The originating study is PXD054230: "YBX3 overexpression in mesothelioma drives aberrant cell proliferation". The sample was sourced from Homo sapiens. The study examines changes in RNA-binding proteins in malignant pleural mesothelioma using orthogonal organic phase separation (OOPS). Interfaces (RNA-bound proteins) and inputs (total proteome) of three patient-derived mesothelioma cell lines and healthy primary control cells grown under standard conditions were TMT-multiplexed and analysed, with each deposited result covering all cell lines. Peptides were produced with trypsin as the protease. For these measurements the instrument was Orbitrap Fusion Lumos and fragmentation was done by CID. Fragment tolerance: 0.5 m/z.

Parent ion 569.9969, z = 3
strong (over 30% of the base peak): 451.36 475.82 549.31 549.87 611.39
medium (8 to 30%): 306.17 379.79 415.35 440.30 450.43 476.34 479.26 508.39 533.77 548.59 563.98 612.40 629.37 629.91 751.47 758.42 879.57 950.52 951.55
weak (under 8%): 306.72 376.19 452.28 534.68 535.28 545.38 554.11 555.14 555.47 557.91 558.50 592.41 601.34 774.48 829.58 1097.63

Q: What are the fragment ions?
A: 306.17 -> y2++, 376.19 -> b4++, 379.79 -> y3++, 415.35 -> y4++, 440.30 -> b5++, 451.36 -> y1, 452.28 -> y1 13C, 475.82 -> b6++, 479.26 -> y5++, 549.31 -> b7++, 555.47 -> y7-H2O++, 563.98 -> precursor-H2O+++, 611.39 -> y2, 612.40 -> y2 13C, 629.37 -> b8++, 751.47 -> b4, 758.42 -> y3, 829.58 -> y4, 879.57 -> b5, 950.52 -> b6, 951.55 -> b6 13C, 1097.63 -> b7

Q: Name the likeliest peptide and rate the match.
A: (tmtpro)-LYGIQAFC(cam)K(tmtpro)
Confidence: firm, 99%

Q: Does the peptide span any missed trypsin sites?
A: It has none.

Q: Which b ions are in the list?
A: b4, b5, b6, b7 and b8.

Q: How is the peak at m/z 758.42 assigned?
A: mz=758.42; ion=y3; description=the last 3 residues (FCK), charge 1+